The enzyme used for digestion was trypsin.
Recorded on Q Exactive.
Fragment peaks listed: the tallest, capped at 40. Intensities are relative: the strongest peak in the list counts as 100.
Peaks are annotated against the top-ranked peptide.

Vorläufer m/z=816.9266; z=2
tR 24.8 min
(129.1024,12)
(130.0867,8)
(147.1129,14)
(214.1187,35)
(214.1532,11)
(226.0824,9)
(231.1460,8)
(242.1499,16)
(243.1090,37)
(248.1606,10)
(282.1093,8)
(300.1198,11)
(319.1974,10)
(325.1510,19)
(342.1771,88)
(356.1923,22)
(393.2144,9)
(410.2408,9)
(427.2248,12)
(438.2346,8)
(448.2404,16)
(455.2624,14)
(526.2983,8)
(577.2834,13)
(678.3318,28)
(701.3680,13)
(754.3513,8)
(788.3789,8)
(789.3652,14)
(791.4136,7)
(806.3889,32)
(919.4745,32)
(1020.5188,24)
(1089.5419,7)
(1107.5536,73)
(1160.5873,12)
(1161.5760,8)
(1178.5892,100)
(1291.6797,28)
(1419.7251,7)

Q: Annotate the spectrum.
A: 147.11: y1, 248.16: y2, 319.20: y3, 448.24: y4, 577.28: y5, 678.33: y6, 806.39: y7, 919.47: y8, 1020.52: y9, 1107.55: y10, 1178.59: y11, 1291.68: y12, 1419.73: y13, 214.12: b2, 342.18: b3, 455.26: b4, 526.30: b5, 129.10: y1-H2O, 130.09: y1-NH3, 788.38: y7-H2O, 789.37: y7-NH3, 1089.54: y10-H2O, 1160.59: y11-H2O, 701.37: y13-H2O++, 325.15: b3-NH3, 438.23: b4-NH3, 214.15: int QL-CO, 242.15: int QL, 243.11: int NQ, 356.19: int NQL

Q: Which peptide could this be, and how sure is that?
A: VNQLASTIQTEEATK
Chance of being right: 0.99

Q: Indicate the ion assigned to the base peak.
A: m/z 1178.5892: y11, the last 11 residues (ASTIQTEEATK), charge 1+.